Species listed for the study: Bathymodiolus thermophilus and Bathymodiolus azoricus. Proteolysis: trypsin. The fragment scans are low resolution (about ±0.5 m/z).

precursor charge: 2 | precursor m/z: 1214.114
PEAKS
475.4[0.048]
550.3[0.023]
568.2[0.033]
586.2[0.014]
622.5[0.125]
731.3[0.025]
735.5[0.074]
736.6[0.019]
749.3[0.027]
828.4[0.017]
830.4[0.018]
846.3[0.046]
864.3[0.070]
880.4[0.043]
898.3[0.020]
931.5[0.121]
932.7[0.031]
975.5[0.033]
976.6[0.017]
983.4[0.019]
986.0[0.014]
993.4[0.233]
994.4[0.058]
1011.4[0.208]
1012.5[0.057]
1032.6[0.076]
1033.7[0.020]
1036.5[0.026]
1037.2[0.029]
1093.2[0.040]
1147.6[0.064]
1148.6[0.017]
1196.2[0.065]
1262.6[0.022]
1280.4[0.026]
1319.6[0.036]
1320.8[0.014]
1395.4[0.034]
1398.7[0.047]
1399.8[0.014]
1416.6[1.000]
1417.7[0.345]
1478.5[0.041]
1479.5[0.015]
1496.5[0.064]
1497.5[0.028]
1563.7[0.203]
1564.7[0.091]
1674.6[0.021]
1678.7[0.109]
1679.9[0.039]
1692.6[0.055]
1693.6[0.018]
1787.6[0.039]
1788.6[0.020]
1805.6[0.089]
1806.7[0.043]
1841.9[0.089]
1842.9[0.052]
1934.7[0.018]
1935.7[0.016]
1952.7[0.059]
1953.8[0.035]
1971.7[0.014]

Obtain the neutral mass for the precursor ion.
Result 2426.213 Da; calc: (m/z − 1.00728) × 2.

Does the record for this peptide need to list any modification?
No reportable modification.

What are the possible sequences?
1) ELLTEYDFPGDDTPVIFGSALK [good, 90%]

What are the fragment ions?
{"475.4": "y5", "568.2": "b5-18", "586.2": "b5", "622.5": "y6", "731.3": "b6-18", "735.5": "y7", "736.6": "y7 13C", "749.3": "b6", "846.3": "b7-18", "864.3": "b7", "931.5": "y9", "932.7": "y9 13C", "993.4": "b8-18", "994.4": "b8-18 13C", "1011.4": "b8", "1012.5": "b8 13C", "1032.6": "y10", "1033.7": "y10 13C", "1036.5": "y19^2", "1093.2": "y20^2", "1280.4": "b11", "1319.6": "y13", "1395.4": "b12", "1398.7": "y14-18", "1399.8": "y14-18 13C", "1416.6": "y14", "1417.7": "y14 13C", "1478.5": "b13-18", "1479.5": "b13-18 13C", "1496.5": "b13", "1497.5": "b13 13C", "1563.7": "y15", "1564.7": "y15 13C", "1674.6": "b15-18", "1678.7": "y16", "1692.6": "b15", "1693.6": "b15 13C", "1787.6": "b16-18", "1788.6": "b16-18 13C", "1805.6": "b16", "1806.7": "b16 13C", "1841.9": "y17", "1842.9": "y17 13C"}

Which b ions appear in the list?
b5, b6, b7, b8, b11, b12, b13, b15 and b16.

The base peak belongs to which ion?
That peak, m/z 1416.6, is y14: the last 14 residues (PGDDTPVIFGSALK), charge 1+.

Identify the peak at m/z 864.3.
m/z 864.3 is due to b7, that is, the first 7 residues (ELLTEYD), charge 1+.

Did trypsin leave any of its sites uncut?
The peptide contains none.